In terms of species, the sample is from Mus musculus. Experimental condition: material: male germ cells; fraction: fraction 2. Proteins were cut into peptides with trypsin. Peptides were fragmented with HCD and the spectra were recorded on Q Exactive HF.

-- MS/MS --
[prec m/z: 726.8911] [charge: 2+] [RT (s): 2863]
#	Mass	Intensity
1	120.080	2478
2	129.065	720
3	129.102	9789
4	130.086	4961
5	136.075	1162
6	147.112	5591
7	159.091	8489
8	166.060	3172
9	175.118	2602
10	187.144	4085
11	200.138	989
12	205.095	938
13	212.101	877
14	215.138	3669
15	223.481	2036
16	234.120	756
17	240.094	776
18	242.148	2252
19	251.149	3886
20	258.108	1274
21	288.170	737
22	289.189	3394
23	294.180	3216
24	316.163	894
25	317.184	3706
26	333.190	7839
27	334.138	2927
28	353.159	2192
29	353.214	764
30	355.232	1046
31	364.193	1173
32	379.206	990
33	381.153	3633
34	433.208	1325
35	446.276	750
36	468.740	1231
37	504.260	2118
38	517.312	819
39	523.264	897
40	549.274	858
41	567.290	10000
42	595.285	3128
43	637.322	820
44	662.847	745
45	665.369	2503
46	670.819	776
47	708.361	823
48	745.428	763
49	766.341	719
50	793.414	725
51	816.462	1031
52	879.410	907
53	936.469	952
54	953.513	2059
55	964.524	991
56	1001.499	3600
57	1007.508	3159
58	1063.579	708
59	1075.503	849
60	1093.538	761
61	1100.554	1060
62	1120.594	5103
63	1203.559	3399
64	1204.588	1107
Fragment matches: y1 at 147.112; y2 at 333.190; y3 at 446.276; y4 at 517.312; y6 at 745.428; y7 at 816.462; y8 at 953.513; y11 2+ at 662.847; b5 at 637.322; b6 at 708.361; b8 at 936.469; b8 2+ at 468.740; b9 at 1007.508; b9 2+ at 504.260; b10 at 1120.594; y1-H2O at 129.102; y1-NH3 at 130.086; y2-NH3 at 316.163; b3-H2O at 353.214; immonium W at 159.091
First choice: KLEEHAVEALWK
Confidence: 99%
Mods: none | Precursor mass error: -6.6 ppm | Organism: Mus musculus | Order not fixed by the main ion series: L2-E4, V7-E8